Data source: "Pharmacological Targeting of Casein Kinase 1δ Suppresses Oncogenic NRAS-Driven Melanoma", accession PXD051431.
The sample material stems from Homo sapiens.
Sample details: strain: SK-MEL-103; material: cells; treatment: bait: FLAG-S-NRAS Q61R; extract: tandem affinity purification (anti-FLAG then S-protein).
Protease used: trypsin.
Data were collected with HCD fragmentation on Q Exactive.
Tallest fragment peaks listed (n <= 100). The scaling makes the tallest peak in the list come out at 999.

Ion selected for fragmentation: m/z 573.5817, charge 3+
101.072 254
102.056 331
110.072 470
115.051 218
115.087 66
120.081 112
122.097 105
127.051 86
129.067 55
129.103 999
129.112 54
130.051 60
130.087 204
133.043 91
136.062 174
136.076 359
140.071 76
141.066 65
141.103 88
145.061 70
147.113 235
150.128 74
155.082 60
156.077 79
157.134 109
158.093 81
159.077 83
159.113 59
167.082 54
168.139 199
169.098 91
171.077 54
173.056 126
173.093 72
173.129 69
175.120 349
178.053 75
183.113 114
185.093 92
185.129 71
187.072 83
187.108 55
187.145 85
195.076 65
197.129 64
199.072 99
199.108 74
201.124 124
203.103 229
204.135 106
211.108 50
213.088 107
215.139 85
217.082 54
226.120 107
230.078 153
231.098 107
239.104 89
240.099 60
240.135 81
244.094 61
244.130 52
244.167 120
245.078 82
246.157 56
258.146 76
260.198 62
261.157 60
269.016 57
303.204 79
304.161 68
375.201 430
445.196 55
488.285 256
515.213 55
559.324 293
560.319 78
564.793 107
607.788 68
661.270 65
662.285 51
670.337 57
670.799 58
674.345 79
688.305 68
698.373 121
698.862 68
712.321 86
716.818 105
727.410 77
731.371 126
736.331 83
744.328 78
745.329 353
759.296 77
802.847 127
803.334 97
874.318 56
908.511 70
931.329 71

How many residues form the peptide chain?
17 residues.

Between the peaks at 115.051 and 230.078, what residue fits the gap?
The two peaks differ by 115.027; this matches aspartate (D), residue mass 115.027.

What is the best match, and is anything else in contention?
* GGDGGERDEDGDALAER (confident, 99%)

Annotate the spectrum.
375.201: y(3); 745.329: y(14)++; 175.120: y(1); 102.056: imm E; 559.324: y(5); 488.285: y(4); 115.051: b(2); 230.078: b(3); 802.847: y(15)++; 731.371: y(7); 716.818: y(13)++; 736.331: y(14)-H2O++; 158.093: y(1)-NH3; 674.345: y(6); 304.161: y(2); 688.305: y(12)++; 244.094: int. GGE; 129.112: imm R